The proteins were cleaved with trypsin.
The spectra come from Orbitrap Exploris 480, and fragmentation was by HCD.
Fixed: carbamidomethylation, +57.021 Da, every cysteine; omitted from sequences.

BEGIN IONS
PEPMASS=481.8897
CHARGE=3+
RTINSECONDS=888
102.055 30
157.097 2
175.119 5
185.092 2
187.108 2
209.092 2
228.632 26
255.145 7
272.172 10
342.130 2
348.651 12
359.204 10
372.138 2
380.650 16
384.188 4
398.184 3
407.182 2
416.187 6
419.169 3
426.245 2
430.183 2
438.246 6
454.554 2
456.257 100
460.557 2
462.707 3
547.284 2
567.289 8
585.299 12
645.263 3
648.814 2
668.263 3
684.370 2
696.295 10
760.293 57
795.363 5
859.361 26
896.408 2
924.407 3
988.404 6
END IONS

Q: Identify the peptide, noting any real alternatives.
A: M(ox)DRPEDVEPSPR
Estimated confidence: high, 99%

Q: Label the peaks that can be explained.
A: 102.055 immonium E, 157.097 int. PS-CO, 175.119 y1, 185.092 int. PS, 228.632 y4^2, 255.145 y2-NH3, 272.172 y2, 342.130 int. PED, 359.204 y3, 372.138 b6-NH3^2, 380.650 b6^2, 419.169 b3, 430.183 b7^2, 438.246 y4-H2O, 456.257 y4, 460.557 precursor-CH4SO^3, 567.289 y5-H2O, 585.299 y5, 645.263 b5, 648.814 y11^2, 684.370 y6, 696.295 b6-CH4SO, 760.293 b6, 795.363 b7-CH4SO, 859.361 b7, 924.407 b8-CH4SO, 988.404 b8

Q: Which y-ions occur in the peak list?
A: y1, y2, y3, y4, y5, y6 and y11.

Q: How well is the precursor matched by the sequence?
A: Computed m/z 481.8893, giving +0.9 ppm error.